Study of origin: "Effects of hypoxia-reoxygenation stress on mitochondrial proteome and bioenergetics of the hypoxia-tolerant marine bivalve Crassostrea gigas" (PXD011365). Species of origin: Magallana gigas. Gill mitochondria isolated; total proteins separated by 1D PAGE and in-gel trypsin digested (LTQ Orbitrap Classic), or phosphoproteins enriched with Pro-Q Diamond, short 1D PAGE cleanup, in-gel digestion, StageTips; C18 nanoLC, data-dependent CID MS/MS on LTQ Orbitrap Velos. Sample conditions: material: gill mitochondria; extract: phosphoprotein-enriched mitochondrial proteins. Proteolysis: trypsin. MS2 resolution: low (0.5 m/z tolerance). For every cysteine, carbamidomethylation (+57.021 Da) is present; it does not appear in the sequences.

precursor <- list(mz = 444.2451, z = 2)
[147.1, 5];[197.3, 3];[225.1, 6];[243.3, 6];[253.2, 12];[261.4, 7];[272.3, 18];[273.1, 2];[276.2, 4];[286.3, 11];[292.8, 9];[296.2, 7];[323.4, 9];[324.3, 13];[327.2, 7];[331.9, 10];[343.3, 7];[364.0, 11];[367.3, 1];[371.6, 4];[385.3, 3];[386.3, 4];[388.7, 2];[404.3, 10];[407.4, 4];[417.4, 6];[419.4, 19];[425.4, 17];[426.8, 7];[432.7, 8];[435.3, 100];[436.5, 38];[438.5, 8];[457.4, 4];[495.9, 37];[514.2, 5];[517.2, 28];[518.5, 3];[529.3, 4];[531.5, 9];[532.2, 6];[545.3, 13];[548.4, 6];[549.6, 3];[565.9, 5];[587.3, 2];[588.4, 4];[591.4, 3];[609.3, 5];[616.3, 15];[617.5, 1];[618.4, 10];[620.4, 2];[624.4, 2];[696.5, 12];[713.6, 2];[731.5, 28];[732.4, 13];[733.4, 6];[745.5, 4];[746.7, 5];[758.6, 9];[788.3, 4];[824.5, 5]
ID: VGDVIQEK - 99%
Mods: none
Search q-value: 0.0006
Residues whose order the peaks leave open: V1-G2, V4-I5
Peak annotations: {"y1": 147.1, "b3": 272.3, "y2": 276.2, "a4": 343.3, "y3": 404.3, "p-H2O++": 435.3, "y5": 616.3, "y5 13C": 617.5, "y6": 731.5, "y6 13C": 732.4}